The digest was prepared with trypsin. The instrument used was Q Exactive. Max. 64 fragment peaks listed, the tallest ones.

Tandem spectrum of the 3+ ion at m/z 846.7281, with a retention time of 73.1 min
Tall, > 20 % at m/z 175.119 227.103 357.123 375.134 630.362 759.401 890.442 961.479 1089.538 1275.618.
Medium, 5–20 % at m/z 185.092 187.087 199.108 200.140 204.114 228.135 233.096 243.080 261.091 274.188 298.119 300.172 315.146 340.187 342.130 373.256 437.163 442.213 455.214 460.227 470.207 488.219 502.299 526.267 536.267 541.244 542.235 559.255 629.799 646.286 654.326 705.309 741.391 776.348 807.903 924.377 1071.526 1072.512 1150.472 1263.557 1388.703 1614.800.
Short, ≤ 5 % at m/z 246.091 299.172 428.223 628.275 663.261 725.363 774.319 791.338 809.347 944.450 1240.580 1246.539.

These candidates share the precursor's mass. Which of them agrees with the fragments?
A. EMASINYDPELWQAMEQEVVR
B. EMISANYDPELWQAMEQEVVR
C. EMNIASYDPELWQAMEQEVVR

Choose C, EMNIASYDPELWQAMEQEVVR.

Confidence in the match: confident
Matched peaks:
| m/z | ion |
|---|---|
| 175.119 | y1 |
| 274.188 | y2 |
| 373.256 | y3 |
| 502.299 | y4 |
| 630.362 | y5 |
| 759.401 | y6 |
| 890.442 | y7 |
| 961.479 | y8 |
| 1089.538 | y9 |
| 1275.618 | y10 |
| 1388.703 | y11 |
| 1614.800 | y13 |
| 807.903 | y13++ |
| 261.091 | b2 |
| 375.134 | b3 |
| 488.219 | b4 |
| 559.255 | b5 |
| 646.286 | b6 |
| 809.347 | b7 |
| 924.377 | b8 |
| 1150.472 | b10 |
| 1263.557 | b11 |
| 741.391 | y6-H2O |
| 944.450 | y8-NH3 |
| 1071.526 | y9-H2O |
| 1072.512 | y9-NH3 |
| 536.267 | y9-H2O++ |
| 629.799 | y10-NH3++ |
| 243.080 | b2-H2O |
| 357.123 | b3-H2O |
| 470.207 | b4-H2O |
| 541.244 | b5-H2O |
| 628.275 | b6-H2O |
| 791.338 | b7-H2O |
| 1246.539 | b11-NH3 |
| 233.096 | a2 |
| 460.227 | a4 |
| 199.108 | internal PE-CO |
| 200.140 | internal NI-CO |
| 227.103 | internal PE |
| 228.135 | internal NI |
| 246.091 | internal MN |
| 299.172 | internal NIA |
| 300.172 | internal LW |
| 315.146 | internal WQ |
| 340.187 | internal PEL |
| 342.130 | internal DPE |
| 428.223 | internal LWQ |
| 437.163 | internal ASYD |
| 455.214 | internal DPEL |
| 526.267 | internal PELW |
| 654.326 | internal PELWQ |
| 725.363 | internal PELWQA |